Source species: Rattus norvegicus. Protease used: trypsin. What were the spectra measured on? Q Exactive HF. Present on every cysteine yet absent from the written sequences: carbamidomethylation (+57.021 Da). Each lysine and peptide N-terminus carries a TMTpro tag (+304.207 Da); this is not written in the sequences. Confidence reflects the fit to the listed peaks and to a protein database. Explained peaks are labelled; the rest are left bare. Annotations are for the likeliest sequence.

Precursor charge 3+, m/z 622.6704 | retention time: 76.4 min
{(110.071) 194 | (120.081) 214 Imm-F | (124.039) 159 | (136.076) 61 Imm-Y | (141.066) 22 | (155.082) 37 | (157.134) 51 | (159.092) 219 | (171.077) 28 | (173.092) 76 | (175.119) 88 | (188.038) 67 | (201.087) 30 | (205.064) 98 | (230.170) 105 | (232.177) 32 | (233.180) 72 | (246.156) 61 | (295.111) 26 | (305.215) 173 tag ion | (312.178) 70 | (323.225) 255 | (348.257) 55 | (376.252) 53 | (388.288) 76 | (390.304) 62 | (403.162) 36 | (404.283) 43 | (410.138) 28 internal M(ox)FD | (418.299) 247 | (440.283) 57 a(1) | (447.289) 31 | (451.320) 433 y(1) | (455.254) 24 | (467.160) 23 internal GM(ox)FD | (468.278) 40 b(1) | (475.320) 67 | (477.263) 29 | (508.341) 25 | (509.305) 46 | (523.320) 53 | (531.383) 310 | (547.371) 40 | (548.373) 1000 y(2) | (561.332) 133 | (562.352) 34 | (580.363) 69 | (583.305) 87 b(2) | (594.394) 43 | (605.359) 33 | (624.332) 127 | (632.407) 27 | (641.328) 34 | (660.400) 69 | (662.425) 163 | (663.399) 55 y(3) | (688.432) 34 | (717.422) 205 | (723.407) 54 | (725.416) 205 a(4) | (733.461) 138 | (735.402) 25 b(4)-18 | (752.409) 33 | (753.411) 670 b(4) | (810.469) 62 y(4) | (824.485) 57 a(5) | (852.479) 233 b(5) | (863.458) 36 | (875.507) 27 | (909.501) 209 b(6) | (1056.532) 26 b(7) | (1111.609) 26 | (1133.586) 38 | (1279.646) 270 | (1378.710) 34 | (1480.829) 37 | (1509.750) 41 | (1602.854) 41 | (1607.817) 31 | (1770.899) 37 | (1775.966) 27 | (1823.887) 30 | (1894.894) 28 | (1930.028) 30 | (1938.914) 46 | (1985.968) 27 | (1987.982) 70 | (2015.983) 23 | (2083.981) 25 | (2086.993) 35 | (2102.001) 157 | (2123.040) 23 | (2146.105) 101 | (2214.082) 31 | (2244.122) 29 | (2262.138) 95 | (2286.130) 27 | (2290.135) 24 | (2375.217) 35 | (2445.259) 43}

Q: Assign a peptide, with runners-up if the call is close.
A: {"YDGLVGM(ox)FDPK": "very strong, 99%"}

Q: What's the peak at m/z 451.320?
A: The peak at m/z 451.320 comes from y(1), that is, the last residue (K), charge 1+.

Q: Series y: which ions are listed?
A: y1, y2, y3 and y4.

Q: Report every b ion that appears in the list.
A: b1, b2, b4, b5, b6 and b7.